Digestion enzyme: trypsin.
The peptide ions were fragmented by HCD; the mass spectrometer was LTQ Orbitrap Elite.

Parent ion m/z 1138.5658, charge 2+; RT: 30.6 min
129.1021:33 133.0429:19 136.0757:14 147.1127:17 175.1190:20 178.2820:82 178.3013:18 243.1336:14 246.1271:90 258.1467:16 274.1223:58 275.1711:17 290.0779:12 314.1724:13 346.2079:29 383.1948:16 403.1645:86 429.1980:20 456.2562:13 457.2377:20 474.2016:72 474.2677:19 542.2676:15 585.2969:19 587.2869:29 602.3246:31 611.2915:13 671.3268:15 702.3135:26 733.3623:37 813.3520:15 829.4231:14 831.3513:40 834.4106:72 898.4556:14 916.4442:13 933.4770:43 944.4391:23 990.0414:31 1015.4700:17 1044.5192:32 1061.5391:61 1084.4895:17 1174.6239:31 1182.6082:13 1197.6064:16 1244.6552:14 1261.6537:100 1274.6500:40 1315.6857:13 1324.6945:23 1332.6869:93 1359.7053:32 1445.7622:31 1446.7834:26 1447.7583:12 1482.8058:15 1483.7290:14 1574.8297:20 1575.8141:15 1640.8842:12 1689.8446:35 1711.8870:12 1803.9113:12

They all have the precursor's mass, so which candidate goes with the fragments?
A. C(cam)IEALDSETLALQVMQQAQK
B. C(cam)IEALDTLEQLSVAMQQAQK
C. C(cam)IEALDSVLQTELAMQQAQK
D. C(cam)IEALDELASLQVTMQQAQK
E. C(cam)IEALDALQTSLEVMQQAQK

Choice D (C(cam)IEALDELASLQVTMQQAQK). Per candidate, the matched b and y ions number 13 for A, 14 for B, 13 for C, 23 for D and 13 for E.

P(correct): 99%
Fragment assignments: 1261.6537 (y11), 1332.6869 (y12), 246.1271 (a2), 403.1645 (b3), 474.2016 (b4), 834.4106 (y7), 1061.5391 (y9), 274.1223 (b2), 933.4770 (y8), 831.3513 (b7), 733.3623 (y6), 1689.8446 (y15), 129.1021 (y1-H2O), 1044.5192 (y9-NH3), 1445.7622 (y13), 602.3246 (y5), 1174.6239 (y10), 587.2869 (b5), 346.2079 (y3), 702.3135 (b6), 944.4391 (b8), 429.1980 (int. EALD), 1574.8297 (y14), 457.2377 (y4-NH3), 585.2969 (y5-NH3), 474.2677 (y4), 133.0429 (a1), 1015.4700 (b9), 147.1127 (y1), 275.1711 (y2), 1084.4895 (b10-H2O), 258.1467 (y2-NH3), 813.3520 (b7-H2O), 243.1336 (int. IE), 916.4442 (y8-NH3), 314.1724 (int. IEA), 456.2562 (y4-H2O)